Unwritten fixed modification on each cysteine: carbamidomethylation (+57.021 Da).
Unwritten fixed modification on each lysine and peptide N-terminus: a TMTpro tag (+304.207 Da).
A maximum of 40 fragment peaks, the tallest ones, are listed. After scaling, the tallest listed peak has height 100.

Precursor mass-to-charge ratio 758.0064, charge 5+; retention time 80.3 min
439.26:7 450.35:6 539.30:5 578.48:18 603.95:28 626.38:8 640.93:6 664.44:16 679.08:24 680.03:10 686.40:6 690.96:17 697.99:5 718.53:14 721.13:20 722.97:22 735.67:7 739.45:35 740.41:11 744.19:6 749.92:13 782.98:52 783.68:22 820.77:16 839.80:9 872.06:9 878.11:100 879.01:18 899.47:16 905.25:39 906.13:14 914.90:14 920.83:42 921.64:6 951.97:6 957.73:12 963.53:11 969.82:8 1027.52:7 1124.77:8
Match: YASICQQN[Deamidated]GIVPIVEPEILPDGDHDLKR, 0.70
Measured neutral mass: 3784.996 Da
Peaks accounted for: 539.30 (b2) | 578.48 (b7++) | 626.38 (b3) | 664.44 (b9++) | 679.08 (y9++) | 735.67 (y10++) | 739.45 (b4) | 740.41 (b4 M+1) | 749.92 (y17+++) | 782.98 (y18+++) | 820.77 (y19+++) | 839.80 (y20+++) | 878.11 (y21+++) | 899.47 (b5) | 905.25 (y13++) | 920.83 (y22+++) | 963.53 (y23+++) | 969.82 (y14++) | 1027.52 (b6)

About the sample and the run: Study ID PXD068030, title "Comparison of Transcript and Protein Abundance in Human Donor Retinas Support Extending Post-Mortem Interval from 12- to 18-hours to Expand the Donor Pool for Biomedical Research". The material is from Homo sapiens. Digestion protease: trypsin. Instrument: Orbitrap Eclipse (fragmentation by CID). Fragment m/z values are accurate only to about 0.5.